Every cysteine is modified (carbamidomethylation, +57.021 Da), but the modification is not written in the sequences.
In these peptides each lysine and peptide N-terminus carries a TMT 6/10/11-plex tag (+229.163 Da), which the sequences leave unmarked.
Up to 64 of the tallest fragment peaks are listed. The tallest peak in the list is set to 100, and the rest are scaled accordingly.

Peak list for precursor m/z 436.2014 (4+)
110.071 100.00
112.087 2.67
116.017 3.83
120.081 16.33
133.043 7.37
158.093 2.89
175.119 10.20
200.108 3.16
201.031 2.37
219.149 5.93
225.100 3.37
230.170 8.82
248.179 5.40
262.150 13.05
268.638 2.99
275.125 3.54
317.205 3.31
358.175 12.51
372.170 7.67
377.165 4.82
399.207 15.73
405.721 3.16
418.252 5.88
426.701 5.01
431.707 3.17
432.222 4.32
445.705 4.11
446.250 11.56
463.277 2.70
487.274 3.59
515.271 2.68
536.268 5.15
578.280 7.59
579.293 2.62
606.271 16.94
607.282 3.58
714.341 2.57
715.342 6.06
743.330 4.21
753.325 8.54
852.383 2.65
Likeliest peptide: SECHFVGCHHSR [99%]
Chemical formula: C69[13C]4H109N24[15N]O21S2 | Theoretical neutral mass: 1740.7776 Da | Intensity explained: 84% | Backbone bonds with an ion: 10 of 11 | Protein match: Ly6/PLAUR domain-containing protein 6B (LYPD6B, Q8NI32) | Position in protein: 113-124
Labelled peaks: 110.071 imm. H | 606.271 b3 | 120.081 imm. F | 399.207 y3 | 262.150 y2 | 446.250 b2 | 175.119 y1 | 230.170 cleaved tag | 753.325 y6 | 372.170 b4^2 | 578.280 a3 | 133.043 imm. C(cam) | 715.342 a4 | 418.252 a2 | 536.268 y4 | 426.701 y7^2 | 377.165 y6^2 | 743.330 b4 | 445.705 b5^2 | 275.125 internal-HH | 225.100 internal-HS | 317.205 b1 | 431.707 precursor-18^4 | 200.108 y3^2 | 268.638 y4^2 | 158.093 y1-17 | 112.087 imm. R-17 | 852.383 y7

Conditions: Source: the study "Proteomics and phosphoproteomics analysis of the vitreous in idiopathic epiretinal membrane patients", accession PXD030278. Species: Homo sapiens. Conditions of this sample: material: vitreous humor. Enzymatic digestion was performed using trypsin. Fragmentation by HCD; spectra measured on Orbitrap Exploris 480.